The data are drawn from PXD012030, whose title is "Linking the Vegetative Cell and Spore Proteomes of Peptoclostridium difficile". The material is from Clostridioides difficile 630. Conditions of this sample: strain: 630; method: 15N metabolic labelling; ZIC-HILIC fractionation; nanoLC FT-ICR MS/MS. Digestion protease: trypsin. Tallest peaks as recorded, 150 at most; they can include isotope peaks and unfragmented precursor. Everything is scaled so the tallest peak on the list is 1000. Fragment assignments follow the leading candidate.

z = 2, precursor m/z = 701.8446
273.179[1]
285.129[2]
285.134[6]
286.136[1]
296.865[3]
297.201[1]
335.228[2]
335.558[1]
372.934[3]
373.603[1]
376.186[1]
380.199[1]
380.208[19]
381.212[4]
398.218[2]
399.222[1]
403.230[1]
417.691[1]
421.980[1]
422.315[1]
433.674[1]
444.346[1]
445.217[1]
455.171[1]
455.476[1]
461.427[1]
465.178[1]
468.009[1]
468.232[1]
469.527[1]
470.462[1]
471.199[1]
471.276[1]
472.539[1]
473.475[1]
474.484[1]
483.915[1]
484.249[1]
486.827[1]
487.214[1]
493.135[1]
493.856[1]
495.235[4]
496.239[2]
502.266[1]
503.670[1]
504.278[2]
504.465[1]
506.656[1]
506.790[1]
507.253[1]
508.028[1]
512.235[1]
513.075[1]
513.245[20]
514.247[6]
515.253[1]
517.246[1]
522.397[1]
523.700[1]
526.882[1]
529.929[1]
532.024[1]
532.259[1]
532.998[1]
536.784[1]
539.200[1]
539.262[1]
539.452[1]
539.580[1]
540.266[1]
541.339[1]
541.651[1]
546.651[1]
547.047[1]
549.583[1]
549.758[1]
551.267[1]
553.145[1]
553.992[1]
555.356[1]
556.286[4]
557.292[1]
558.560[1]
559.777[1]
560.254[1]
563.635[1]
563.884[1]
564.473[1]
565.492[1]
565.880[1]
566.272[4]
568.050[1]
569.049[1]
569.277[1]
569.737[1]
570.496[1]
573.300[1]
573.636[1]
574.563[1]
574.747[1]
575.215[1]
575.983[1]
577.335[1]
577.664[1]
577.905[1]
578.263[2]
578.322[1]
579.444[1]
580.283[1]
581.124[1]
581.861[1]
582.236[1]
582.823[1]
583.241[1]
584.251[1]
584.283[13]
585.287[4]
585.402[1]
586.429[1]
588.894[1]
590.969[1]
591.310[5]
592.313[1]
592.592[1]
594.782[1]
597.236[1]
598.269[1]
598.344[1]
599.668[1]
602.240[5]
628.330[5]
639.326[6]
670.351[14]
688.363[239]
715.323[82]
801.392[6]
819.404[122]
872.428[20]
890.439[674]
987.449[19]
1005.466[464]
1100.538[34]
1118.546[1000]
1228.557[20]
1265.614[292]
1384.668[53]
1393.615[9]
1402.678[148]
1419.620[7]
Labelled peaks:
285.134: b2
286.136: b2 M+1
376.186: internal FLD
380.208: b3-18
381.212: b3-18 M+1
398.218: b3
399.222: b3 M+1
403.230: y3
495.235: b4-18
496.239: b4-18 M+1
504.278: y4
513.245: b4
514.247: internal PSTVE
515.253: internal PSTVE M+1
551.267: y10-17^2+
556.286: a5
557.292: a5 M+1
559.777: y10^2+
566.272: b5-18
573.300: y5-18
584.283: b5
585.287: b5 M+1
591.310: y5
592.313: y5 M+1
670.351: y6-18
688.363: y6
715.323: b6
801.392: y7-18
819.404: y7
872.428: y8-18
890.439: y8
987.449: y9-18
1005.466: y9
1100.538: y10-18
1118.546: y10
1228.557: b11
1265.614: y11
1402.678: parent
Best match: HFLDAMPSTVER
How sure: 99%
Theoretical neutral mass: 1401.6711 Da
Organism: Clostridioides difficile
Precursor neutral mass: 1401.675 Da
Order not fixed by the main ion series: V10-E11